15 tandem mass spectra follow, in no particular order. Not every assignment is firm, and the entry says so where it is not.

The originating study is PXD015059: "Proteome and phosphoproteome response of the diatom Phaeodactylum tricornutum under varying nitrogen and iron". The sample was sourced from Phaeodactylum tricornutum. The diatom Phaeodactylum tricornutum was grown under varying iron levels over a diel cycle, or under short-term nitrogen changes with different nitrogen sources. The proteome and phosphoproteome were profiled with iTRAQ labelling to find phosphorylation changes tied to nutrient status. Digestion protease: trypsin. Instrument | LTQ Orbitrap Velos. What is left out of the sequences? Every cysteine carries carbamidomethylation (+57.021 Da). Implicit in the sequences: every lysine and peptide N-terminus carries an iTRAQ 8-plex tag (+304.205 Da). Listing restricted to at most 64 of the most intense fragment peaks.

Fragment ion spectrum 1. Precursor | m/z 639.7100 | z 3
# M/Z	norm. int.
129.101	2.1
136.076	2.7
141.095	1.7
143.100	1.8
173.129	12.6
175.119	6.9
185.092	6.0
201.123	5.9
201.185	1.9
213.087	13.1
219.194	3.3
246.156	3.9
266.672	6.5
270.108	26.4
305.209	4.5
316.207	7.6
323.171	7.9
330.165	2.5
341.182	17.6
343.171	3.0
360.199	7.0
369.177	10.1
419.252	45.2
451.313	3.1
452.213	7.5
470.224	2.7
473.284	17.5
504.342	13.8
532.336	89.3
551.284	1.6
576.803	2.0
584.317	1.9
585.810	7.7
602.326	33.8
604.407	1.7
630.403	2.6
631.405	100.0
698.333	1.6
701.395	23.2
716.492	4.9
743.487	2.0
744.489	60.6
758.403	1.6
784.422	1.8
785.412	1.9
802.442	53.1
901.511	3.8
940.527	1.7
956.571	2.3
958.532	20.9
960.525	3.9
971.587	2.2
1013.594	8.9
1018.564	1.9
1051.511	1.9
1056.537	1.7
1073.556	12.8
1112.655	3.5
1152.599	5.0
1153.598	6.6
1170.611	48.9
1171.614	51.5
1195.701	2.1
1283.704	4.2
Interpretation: NIVIPDGVTVEINAR selected as M+3
Assignment confidence: firm, 99%
Assigned peaks: b3 631.405; b2 532.336; b4 744.489; y7 802.442; y11 M+1 1171.614; y11 1170.611; b1 419.252; y5 602.326; PDG internal 270.108; y6 701.395; y9 958.532; y4 473.284; a2 504.342; PD internal 213.087; y10 1073.556; VT-CO internal 173.129; PDGV internal 369.177; b7 1013.594; y11++ 585.810; y3 360.199; y1 175.119; y11-H2O M+1 1153.598; PD-CO internal 185.092; VT internal 201.123; y11-H2O 1152.599; y12 1283.704; y2 246.156; y8 901.511; b8 1112.655; y3-NH3 343.171; PDGVT internal 470.224; TVE internal 330.165; b6 956.571; b9-H2O 1195.701; y11-H2O++ 576.803; y5-H2O 584.317; y7-NH3 785.412; y10-NH3 1056.537; y9-H2O 940.527

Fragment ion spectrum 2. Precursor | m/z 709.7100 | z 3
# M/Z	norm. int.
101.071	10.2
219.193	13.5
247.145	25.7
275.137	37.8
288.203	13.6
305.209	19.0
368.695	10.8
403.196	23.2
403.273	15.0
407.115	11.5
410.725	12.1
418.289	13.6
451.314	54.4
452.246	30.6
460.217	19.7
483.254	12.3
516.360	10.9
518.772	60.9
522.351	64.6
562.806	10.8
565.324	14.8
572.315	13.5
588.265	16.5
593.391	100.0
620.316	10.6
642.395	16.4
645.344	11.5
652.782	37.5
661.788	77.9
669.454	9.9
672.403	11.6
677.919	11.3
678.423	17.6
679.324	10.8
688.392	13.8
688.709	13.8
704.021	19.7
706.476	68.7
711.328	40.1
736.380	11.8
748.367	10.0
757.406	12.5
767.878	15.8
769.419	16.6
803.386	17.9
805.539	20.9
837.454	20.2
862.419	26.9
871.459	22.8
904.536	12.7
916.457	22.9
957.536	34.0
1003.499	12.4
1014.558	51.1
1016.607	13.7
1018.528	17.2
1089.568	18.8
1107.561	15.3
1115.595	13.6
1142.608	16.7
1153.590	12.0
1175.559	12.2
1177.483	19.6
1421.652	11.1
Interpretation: NM[+15.9949]VATQAAFNDGPTVLR selected as M+2
Assignment confidence: fair, 80%
Assigned peaks: y8 871.459; b5 837.454; y10 1089.568; y9 1018.528; y11-H2O 1142.608; y6 642.395; b8 1107.561; y2 288.203; y7 757.406; Q immonium 101.071

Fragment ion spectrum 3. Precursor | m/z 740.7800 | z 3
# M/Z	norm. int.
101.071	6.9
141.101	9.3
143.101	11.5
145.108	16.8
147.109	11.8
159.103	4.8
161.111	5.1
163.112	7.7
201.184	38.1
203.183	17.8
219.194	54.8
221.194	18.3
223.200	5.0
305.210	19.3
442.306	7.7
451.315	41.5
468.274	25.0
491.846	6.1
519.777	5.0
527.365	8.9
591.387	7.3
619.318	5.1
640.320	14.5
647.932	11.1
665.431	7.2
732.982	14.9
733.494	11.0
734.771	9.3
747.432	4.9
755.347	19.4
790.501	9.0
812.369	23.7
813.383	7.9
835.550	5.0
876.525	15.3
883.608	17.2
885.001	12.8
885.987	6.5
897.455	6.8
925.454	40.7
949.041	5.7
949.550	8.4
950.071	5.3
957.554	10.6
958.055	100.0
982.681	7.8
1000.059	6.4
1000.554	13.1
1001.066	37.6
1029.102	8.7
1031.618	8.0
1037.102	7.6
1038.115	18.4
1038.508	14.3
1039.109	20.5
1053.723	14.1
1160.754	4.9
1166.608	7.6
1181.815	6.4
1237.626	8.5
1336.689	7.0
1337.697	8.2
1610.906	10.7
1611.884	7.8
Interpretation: YGDDGILQAVKK selected as M+1
Assignment confidence: firm, 99%
Assigned peaks: y1 451.315; b6 925.454; b1 468.274; b5 812.369; b4 755.347; cleaved tag 305.210; y2 883.608; y11++ 876.525; y8++ 732.982; b3 640.320; y4 1053.723; b11++ 885.001; y6++ 647.932; parent-NH3+++ 734.771; y9++ 790.501; y4++ 527.365; b9 1237.626; b10 M+1 1337.697; y3 982.681; y2++ 442.306; b8 1166.608; y5++ 591.387; b10 1336.689; Q immonium 101.071; a6 897.455; y3++ 491.846

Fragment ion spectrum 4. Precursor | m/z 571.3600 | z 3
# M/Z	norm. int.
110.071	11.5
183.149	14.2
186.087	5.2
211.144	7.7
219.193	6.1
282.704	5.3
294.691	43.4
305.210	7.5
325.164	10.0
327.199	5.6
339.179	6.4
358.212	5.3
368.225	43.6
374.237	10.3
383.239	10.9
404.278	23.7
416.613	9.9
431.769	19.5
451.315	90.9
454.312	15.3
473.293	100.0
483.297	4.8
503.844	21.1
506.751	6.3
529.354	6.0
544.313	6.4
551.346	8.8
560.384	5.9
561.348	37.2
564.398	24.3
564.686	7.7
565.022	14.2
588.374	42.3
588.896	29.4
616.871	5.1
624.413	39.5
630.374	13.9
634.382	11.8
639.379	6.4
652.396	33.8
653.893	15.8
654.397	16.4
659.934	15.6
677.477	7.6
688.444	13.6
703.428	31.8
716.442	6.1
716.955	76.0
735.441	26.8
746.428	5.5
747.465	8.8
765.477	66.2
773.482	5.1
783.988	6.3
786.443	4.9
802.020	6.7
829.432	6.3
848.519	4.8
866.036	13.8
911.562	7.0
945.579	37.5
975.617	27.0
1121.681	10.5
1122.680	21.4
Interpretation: VFTIPIFHK selected as M+2
Assignment confidence: firm, 99%
Assigned peaks: y5++ 473.293; y1 451.315; b4 765.477; y3++ 368.225; y2++ 294.691; y2 588.374; y5 945.579; b3 652.396; b6 975.617; y3 735.441; b1 404.278; b7 1122.680; y8++ M+1 654.397; y8++ 653.893; parent-H2O+++ M+1 565.022; IP-CO internal 183.149; b8++ 630.374; b3-H2O 634.382; H immonium 110.071; b2 551.346; b4-H2O 747.465; IP internal 211.144; parent-H2O+++ 564.686; cleaved tag 305.210; PIF internal 358.212; y4 848.519

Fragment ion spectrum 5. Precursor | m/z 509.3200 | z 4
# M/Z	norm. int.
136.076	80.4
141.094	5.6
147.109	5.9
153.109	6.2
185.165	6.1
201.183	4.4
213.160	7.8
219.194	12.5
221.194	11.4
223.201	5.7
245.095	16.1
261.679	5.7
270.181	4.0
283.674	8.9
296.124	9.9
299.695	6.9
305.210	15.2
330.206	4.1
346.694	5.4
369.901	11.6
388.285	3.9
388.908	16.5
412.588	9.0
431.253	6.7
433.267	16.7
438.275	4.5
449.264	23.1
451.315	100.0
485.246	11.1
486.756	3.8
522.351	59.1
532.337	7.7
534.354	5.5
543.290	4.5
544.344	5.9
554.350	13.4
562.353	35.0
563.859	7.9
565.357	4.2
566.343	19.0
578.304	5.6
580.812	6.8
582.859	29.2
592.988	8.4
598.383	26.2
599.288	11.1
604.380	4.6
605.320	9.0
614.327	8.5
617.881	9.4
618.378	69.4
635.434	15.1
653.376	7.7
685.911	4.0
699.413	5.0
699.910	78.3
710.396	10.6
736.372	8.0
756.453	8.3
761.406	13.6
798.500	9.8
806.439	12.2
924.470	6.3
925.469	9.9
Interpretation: EGALKGAYIAK selected as M+1
Assignment confidence: firm, 99%
Assigned peaks: y1 451.315; Y immonium 136.076; b8++ 699.910; b7++ 618.378; y2 522.351; b6++ 582.859; cleaved tag 305.210; y3 635.434; b5++ 554.350; y4 798.500; b9++ 756.453; y2++ 261.679

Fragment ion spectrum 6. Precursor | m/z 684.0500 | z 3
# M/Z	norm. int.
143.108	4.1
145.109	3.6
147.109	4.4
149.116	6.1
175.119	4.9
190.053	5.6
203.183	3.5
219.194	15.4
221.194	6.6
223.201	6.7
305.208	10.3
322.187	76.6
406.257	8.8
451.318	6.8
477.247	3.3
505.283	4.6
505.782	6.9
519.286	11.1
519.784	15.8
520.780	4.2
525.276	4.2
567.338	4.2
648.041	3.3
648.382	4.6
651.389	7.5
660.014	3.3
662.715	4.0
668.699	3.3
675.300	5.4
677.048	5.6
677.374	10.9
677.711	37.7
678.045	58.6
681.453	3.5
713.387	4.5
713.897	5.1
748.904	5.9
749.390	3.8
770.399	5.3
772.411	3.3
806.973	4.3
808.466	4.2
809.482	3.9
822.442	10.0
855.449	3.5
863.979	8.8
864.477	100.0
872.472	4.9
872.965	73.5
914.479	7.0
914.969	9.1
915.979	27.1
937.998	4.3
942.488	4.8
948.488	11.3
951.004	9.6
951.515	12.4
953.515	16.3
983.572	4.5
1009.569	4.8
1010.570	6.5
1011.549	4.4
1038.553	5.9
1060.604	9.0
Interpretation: TFATNNINKDFR selected as M+1
Assignment confidence: firm, 98%
Assigned peaks: b10++ 864.477; y2 322.187; parent-NH3+++ 678.045; parent-H2O+++ 677.711; b6 953.515; y11++ 822.442; b1 406.257; y10++ 748.904; y1 175.119; y9++ 713.387; y5 983.572; b9++ 806.973; b11++ 937.998

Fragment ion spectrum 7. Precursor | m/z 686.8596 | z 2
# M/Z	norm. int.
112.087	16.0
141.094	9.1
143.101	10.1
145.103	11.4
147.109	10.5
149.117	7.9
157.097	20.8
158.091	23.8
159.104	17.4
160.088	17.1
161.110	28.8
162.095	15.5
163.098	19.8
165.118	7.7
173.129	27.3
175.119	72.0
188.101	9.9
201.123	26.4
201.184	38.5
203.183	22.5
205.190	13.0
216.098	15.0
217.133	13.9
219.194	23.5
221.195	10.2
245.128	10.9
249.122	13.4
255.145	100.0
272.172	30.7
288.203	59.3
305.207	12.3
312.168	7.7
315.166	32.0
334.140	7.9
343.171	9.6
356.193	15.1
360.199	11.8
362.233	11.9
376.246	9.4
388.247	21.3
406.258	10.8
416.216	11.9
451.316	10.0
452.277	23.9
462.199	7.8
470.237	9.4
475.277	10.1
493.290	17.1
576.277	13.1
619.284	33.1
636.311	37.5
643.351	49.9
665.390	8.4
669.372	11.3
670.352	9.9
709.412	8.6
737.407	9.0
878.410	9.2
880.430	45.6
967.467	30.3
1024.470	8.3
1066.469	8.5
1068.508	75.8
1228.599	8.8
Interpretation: TSPFP[+15.9949]YGGAR
Assignment confidence: fair, 70%
Assigned peaks: y1 175.119; y8 880.430; y6 636.311; y6-NH3 619.284; y9 967.467; y1-NH3 158.091; b2 493.290; R-NH3 immonium 112.087; y4 360.199; b1 406.258; b2-H2O 475.277; y4-NH3 343.171; b4 737.407; P[+15.9949]YG internal 334.140; P[+15.9949]YGGA internal 462.199

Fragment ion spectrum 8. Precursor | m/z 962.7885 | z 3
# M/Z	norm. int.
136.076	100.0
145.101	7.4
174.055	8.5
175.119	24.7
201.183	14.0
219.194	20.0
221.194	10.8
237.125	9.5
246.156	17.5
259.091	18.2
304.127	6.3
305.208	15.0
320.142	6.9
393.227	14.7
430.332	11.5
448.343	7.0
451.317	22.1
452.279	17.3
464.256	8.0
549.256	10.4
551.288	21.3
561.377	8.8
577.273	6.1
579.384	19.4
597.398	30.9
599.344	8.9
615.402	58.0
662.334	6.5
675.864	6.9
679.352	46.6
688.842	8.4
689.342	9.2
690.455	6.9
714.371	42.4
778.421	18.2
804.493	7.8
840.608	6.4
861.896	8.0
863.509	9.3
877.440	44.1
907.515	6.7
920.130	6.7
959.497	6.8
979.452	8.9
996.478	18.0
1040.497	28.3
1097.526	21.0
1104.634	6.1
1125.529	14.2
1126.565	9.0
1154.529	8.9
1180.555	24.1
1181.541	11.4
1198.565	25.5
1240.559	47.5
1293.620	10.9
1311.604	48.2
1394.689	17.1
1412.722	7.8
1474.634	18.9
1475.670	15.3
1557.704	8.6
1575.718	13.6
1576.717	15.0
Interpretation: FFDYYGTLTYADEW[+31.9898]VQSAFAR
Assignment confidence: good, 90%
Assigned peaks: Y immonium 136.076; y11 1311.604; y10 1240.559; y6 679.352; b4 877.440; b3 714.371; b5 1040.497; b7 1198.565; y1 175.119; b7-H2O 1180.555; y5 551.288; b6 1097.526; y12 1474.634; y7 778.421; y8 996.478; y2 246.156; b1 452.279; b9-H2O 1394.689; y13 M+1 1576.717; y3 393.227; y9 1125.529; y13 1575.718; b8-H2O 1293.620; y8-NH3 979.452; b2 599.344; y13-H2O 1557.704; y4 464.256; b9 1412.722; y6-NH3 662.334

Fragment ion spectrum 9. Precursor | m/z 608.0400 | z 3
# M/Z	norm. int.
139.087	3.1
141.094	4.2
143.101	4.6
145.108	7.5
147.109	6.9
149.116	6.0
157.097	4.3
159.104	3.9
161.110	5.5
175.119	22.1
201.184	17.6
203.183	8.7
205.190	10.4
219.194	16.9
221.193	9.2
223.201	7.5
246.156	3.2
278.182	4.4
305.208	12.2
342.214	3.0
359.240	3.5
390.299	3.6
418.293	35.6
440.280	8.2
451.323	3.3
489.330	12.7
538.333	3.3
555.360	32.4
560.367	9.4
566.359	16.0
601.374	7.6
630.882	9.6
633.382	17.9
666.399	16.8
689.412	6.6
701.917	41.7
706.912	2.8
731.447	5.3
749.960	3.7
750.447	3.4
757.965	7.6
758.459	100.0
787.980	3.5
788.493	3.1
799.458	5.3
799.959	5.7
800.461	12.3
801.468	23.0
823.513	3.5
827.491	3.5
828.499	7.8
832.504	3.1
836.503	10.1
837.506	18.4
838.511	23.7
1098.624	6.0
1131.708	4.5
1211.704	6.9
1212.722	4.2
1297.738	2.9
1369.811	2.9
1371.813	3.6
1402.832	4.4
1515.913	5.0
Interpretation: LAAESGKPVLAR selected as M+2
Assignment confidence: firm, 99%
Assigned peaks: y11++ 701.917; b1 418.293; y5 555.360; y1 175.119; b7++ 633.382; y10++ 666.399; y8++ 566.359; b2 489.330; y9++ 630.882; b3 560.367; parent-H2O+++ 601.374; b4 689.412; b9++ 731.447; y8 1131.708; y5++ 278.182; y11 1402.832; a1 390.299; b11++ 823.513; y3 359.240; b10++ 787.980; y5-NH3 538.333; y2 246.156; y3-NH3 342.214

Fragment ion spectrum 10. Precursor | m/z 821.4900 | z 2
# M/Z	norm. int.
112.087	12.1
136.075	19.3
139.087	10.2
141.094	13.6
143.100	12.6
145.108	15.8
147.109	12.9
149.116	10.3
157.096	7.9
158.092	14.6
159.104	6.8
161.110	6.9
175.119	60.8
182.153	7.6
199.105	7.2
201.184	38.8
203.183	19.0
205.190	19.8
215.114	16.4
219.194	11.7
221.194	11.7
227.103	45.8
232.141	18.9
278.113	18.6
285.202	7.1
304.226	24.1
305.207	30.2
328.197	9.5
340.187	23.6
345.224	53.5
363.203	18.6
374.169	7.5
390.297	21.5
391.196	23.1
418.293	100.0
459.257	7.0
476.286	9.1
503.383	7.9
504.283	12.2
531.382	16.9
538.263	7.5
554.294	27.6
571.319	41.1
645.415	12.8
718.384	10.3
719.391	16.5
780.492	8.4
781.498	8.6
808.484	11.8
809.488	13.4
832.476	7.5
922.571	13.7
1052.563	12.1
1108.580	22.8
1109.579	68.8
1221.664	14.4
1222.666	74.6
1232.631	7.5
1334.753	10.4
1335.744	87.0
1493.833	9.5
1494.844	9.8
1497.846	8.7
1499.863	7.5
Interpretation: LIGGYLFPEIGR selected as M+3
Assignment confidence: firm, 99%
Assigned peaks: b1 418.293; y11 M+1 1222.666; y10 M+1 1109.579; y1 175.119; y3 345.224; y5 571.319; y5-NH3 554.294; PEI internal 340.187; IGGY internal 391.196; y10 1108.580; a1 390.297; Y immonium 136.075; y2 232.141; GGY internal 278.113; b2 531.382; y6 M+1 719.391; y2-NH3 215.114; y1-NH3 158.092; y11 1221.664; b5 M+1 809.488; b4 645.415; R-NH3 immonium 112.087; b5 808.484; y6 718.384; y3-NH3 328.197; a5 M+1 781.498; a5 780.492; a2 503.383; FPE internal 374.169

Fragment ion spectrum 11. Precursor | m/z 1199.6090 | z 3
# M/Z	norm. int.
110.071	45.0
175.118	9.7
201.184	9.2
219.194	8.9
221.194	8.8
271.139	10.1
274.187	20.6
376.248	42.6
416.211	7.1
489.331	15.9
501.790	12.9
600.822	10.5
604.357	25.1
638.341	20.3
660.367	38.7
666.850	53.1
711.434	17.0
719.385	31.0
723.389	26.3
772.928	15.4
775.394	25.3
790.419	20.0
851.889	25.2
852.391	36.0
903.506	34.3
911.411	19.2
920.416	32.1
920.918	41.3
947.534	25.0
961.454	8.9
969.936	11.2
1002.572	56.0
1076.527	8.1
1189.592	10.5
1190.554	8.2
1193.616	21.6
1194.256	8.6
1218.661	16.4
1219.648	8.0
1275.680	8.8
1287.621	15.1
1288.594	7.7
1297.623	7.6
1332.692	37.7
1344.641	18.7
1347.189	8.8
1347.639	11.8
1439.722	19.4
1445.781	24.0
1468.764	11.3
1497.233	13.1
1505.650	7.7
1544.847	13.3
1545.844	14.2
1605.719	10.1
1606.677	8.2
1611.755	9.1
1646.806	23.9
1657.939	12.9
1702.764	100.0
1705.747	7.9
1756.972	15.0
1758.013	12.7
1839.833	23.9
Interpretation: ALDDALVSEGGIVLVHPTCGPTQADDISGEVR selected as M+1
Assignment confidence: firm, 99%
Assigned peaks: y16 1702.764; b7 1002.572; H immonium 110.071; b1 376.248; y17++ M+1 920.918; y6 660.367; b11 1332.692; y16++ M+1 852.391; b6 903.506; y17++ 920.416; b4 719.385; y7 775.394; y16++ 851.889; b3 604.357; b16++ 947.534; b12 1445.781; y17 1839.833; parent-NH3+++ 1193.616; y2 274.187; b5 790.419; y17-H2O++ 911.411; y13 1344.641; b9 1218.661; b2 489.331; y12 1287.621; b15 1756.972; b13 M+1 1545.844; b13 1544.847; b14 1657.939; y18++ 969.936; y23++ 1189.592; y15 1605.719; y1 175.118; y9 961.454; b10 1275.680; y11 1190.554; y25++ 1297.623

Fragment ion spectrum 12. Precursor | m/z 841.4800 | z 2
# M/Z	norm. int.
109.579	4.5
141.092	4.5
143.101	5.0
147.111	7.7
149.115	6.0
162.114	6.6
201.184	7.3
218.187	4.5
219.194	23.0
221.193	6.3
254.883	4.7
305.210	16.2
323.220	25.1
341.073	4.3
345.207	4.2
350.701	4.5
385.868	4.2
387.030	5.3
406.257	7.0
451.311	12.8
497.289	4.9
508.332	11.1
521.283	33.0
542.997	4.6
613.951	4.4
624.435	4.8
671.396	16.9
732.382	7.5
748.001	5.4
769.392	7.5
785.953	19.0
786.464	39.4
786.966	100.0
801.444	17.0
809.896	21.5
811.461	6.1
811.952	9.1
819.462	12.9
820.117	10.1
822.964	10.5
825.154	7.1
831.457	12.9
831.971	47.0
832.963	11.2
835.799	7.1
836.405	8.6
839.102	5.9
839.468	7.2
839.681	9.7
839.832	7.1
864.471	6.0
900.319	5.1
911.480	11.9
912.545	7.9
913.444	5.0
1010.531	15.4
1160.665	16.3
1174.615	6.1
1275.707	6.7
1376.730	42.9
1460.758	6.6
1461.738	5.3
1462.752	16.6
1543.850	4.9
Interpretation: TDTFAAVYGK selected as M+1
Assignment confidence: firm, 99%
Assigned peaks: parent-H2O++ 831.971; b2 521.283; y3 671.396; y8 1160.665; cleaved tag 305.210; b7 1010.531; y1 451.311; b6 911.480; y2 508.332; y6 912.545; b4 769.392; b1 406.257; y9 1275.707

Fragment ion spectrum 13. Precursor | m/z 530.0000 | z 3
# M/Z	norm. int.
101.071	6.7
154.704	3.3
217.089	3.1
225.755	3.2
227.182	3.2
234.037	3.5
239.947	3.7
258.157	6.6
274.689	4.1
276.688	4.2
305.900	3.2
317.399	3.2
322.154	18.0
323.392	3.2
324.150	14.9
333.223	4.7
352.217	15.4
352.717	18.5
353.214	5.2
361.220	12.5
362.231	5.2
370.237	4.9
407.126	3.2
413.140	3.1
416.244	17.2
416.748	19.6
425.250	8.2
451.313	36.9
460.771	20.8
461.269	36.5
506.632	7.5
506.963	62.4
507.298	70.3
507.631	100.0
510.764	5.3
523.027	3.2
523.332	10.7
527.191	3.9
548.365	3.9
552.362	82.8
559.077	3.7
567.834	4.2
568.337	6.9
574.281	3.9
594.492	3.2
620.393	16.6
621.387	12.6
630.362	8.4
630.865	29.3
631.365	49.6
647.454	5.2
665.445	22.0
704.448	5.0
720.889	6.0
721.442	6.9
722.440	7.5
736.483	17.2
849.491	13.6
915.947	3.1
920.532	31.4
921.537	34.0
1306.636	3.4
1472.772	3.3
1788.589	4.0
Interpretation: TTLTQAITK selected as M+3
Assignment confidence: firm, 99%
Assigned peaks: y2 552.362; b2 507.298; y1 451.313; b6 M+1 921.537; b6 920.532; y3 665.445; y4 736.483; b3 620.393; b5 849.491; parent-NH3+++ 523.332; b4 M+1 722.440; b4 721.442; Q immonium 101.071; y3++ 333.223; y2++ 276.688

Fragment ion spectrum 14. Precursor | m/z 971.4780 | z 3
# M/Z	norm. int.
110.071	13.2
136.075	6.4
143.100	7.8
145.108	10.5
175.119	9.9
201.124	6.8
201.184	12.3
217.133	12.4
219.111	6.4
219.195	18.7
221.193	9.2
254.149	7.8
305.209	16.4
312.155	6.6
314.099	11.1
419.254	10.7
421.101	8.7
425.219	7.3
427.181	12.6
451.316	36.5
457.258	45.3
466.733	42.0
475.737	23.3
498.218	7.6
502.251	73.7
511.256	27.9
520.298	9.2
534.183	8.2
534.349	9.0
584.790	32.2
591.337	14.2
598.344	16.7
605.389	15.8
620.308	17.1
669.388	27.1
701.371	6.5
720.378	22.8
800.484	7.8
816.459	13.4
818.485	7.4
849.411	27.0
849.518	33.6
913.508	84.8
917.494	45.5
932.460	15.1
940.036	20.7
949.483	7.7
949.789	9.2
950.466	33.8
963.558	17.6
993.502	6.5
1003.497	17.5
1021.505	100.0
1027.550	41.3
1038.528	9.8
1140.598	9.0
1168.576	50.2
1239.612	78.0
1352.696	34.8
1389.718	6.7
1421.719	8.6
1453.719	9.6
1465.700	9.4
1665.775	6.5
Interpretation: none found

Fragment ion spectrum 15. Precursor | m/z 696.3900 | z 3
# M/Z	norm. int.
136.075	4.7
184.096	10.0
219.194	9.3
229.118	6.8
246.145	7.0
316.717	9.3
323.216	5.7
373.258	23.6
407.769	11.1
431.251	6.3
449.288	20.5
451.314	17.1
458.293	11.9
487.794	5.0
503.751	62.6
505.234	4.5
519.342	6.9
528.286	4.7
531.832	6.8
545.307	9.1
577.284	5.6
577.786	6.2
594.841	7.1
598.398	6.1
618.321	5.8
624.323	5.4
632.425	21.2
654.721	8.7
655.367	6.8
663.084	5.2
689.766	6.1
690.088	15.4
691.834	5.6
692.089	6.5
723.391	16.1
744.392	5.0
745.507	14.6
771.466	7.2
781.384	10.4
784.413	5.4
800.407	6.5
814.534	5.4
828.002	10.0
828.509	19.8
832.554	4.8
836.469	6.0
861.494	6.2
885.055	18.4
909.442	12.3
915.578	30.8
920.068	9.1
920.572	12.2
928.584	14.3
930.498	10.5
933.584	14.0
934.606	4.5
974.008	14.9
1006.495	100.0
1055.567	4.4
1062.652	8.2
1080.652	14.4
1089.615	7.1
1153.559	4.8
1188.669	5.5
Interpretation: TLENVLDVVEGM[+31.9898]K
Assignment confidence: tentative, 40%
Assigned peaks: y1 451.314; b2 519.342; y4 800.407; b5 861.494; b8 1188.669